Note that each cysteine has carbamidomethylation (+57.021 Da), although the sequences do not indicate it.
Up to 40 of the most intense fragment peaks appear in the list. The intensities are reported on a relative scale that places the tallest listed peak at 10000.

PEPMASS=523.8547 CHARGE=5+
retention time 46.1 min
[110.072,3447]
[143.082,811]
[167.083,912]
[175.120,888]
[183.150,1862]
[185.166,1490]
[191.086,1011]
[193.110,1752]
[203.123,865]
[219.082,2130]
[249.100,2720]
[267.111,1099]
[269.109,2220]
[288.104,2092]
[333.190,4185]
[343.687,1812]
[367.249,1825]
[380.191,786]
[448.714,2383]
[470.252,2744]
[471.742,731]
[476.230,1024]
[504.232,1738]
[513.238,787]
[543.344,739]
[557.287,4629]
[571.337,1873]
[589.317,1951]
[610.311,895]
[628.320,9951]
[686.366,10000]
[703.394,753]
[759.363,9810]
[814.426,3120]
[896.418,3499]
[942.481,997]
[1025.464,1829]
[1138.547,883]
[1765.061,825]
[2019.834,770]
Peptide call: PLRGFDQQMSSMVIEHMASHGTR
Conf.: 99%
Modified residues: none; Elemental formula: C109H175N35O34S3; Calculated mass: 2614.2203 Da; Species: Homo sapiens; Stretches of unproven order: P1-R3, G4-F5, M9-V13, G21-T22
Assignments: 110.072 is imm. H, 175.120 is y1, 183.150 is a2, 191.086 is internal MS-CO, 219.082 is internal MS, 249.100 is internal EH-H2O, 267.111 is internal EH, 269.109 is internal HM, 333.190 is y3, 343.687 is b6^2, 367.249 is b3, 380.191 is y10^3, 448.714 is y8^2, 470.252 is y4, 471.742 is b8^2, 476.230 is internal RGFD, 504.232 is y9-H2O^2, 513.238 is y9^2, 543.344 is a5, 557.287 is y5, 571.337 is b5, 610.311 is y6-H2O, 628.320 is y6, 686.366 is b6, 759.363 is y7, 814.426 is b7, 896.418 is y8, 942.481 is b8, 1025.464 is y9, 1138.547 is y10

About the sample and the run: Organism: Homo sapiens. Precursor fragmentation: HCD.